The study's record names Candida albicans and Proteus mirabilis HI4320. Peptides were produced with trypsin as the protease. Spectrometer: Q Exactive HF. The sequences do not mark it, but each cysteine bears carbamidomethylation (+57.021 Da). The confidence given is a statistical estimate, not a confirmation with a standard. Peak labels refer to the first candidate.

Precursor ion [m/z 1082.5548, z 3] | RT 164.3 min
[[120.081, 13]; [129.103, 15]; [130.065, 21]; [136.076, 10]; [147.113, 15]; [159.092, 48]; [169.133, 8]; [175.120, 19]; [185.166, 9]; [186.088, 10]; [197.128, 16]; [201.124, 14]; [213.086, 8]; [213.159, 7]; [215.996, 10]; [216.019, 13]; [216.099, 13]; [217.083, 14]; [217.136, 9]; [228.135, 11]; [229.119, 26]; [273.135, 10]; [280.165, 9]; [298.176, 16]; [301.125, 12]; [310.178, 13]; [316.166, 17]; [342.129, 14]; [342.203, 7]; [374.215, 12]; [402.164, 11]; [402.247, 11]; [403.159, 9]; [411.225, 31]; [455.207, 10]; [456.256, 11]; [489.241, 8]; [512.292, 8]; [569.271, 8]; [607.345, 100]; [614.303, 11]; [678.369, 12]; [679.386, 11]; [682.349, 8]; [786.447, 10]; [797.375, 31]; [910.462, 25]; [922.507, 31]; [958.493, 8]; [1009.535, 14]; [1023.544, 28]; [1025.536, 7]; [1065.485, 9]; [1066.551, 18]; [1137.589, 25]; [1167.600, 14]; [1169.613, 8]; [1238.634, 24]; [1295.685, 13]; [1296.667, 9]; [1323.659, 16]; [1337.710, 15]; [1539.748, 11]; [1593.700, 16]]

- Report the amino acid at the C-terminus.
  Residue: lysine (K).

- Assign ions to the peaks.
  147.113 [y1 +K], 310.178 [y2 +Y], 411.225 [y3 +T], 607.345 [y5 +PV], 678.369 [y6 +A], 922.507 [y8 +PF], 1009.535 [y9 +S], 1066.551 [y10 +G], 1167.600 [y11 +T], 1238.634 [y12 +A], 1337.710 [y13 +V], 229.119 [b2 +VE], 456.256 [b4 +AR], 682.349 [b6 +PE], 797.375 [b7 +D], 910.462 [b8 +I], 1023.544 [b9 +I], 1137.589 [b10 +N], 1323.659 [b11 +W], 1539.748 [b13 +TD], 129.103 [y1-H2O], 201.124 [a2], 169.133 [PV-CO internal], 185.166 [LV-CO internal], 186.088 [GQ internal], 197.128 [PV internal], 213.159 [LV internal], 217.083 [TD internal], 228.135 [IN internal], 280.165 [PVT-H2O internal], 298.176 [PVT internal], 316.166 [PFA internal], 342.129 [PED internal], 342.203 [DII internal], 402.164 [TDGQ internal], 403.159 [WTD internal], 120.081 [F immonium], 136.076 [Y immonium], 159.092 [W immonium]

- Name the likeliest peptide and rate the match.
  VEARPEDIINWTDGQALVATGSPFAPVTYK (confidence 0.99)

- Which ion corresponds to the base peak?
  You are looking at y5 at m/z 607.345, which corresponds to the last 5 residues (PVTYK), charge 1+.

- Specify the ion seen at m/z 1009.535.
  m/z 1009.535 is y9: the last 9 residues (SPFAPVTYK), charge 1+.

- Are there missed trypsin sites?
  None were missed.

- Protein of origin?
  NAD-dependent malic enzyme (maeA, B4ESY2, Proteus mirabilis), residues 423 to 452.